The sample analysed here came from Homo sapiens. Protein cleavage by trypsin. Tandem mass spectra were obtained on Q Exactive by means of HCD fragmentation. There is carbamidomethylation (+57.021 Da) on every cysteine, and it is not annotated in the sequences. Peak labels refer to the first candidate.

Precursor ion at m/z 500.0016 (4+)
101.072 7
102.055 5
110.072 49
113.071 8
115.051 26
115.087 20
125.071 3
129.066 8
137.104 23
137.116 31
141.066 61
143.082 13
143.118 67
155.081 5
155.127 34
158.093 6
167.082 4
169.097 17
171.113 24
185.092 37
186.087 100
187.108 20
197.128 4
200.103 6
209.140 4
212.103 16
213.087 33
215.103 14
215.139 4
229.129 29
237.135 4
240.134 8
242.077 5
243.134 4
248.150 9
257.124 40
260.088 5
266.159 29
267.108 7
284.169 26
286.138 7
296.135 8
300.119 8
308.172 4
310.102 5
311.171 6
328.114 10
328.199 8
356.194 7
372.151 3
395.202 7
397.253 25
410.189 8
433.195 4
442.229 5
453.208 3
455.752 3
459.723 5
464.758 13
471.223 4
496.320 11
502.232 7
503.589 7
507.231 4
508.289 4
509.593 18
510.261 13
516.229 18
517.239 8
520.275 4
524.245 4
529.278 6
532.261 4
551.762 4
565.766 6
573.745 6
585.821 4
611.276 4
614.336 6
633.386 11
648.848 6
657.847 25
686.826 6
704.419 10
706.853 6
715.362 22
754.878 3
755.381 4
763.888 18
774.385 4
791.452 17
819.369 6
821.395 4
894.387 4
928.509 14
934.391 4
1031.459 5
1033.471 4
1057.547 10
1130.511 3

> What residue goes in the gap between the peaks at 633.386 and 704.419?
For a gap of 71.033, the match is alanine (A), with residue mass 71.037.

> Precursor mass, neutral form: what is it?
Multiplying (m/z − 1.00728) by 4 gives a neutral mass of 1995.977 Da.

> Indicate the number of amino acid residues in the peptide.
Number of residues: 20.

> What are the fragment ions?
101.072 -> int GA-CO, 102.055 -> immonium E, 110.072 -> immonium H, 115.051 -> b2+, 115.087 -> int AA-CO, 129.066 -> int GA, 137.116 -> y1-H2O+, 143.082 -> int AA, 143.118 -> int AV-CO, 155.127 -> y1+, 158.093 -> a3+, 171.113 -> int AV, 185.092 -> int DP-CO, 186.087 -> b3+, 187.108 -> int VD-CO, 200.103 -> int GAA, 209.140 -> int HV-CO, 213.087 -> int DP, 215.103 -> int VD, 215.139 -> int LE-CO, 229.129 -> a4+, 237.135 -> int HV, 242.077 -> int DSG-H2O, 243.134 -> int LE, 257.124 -> b4+, 260.088 -> int DSG, 266.159 -> y2-H2O+, 267.108 -> int EH, 284.169 -> y2+, 286.138 -> int AVD, 296.135 -> int HSA, 300.119 -> int PDS, 308.172 -> int AHV, 328.114 -> int DPD, 328.199 -> a5+, 356.194 -> b5+, 395.202 -> int SAHV, 397.253 -> y3+, 433.195 -> int HSAH, 453.208 -> b6-H2O+, 455.752 -> y8-H2O++, 464.758 -> y8++, 471.223 -> b6+, 496.320 -> y4+, 509.593 -> y14+++, 520.275 -> y9-H2O++, 529.278 -> y9++, 585.821 -> y10++, 614.336 -> y11++, 633.386 -> y5+, 648.848 -> y12-H2O++, 657.847 -> y12++, 704.419 -> y6+, 706.853 -> y13-NH3++, 715.362 -> y13++, 754.878 -> y14-H2O++, 755.381 -> y14-NH3++, 763.888 -> y14++, 791.452 -> y7+, 821.395 -> y15++, 928.509 -> y8+, 1057.547 -> y9+

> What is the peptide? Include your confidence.
GGAAVDPDSGLEHSAHVLEK(+8)
Certainty: 0.99
Other possibilities: none close

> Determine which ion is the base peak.
The annotation at m/z 186.087 is b3+, which stands for the first 3 residues (GGA), charge 1+.

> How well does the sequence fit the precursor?
Error +1.6 ppm vs. calculated m/z 500.0008.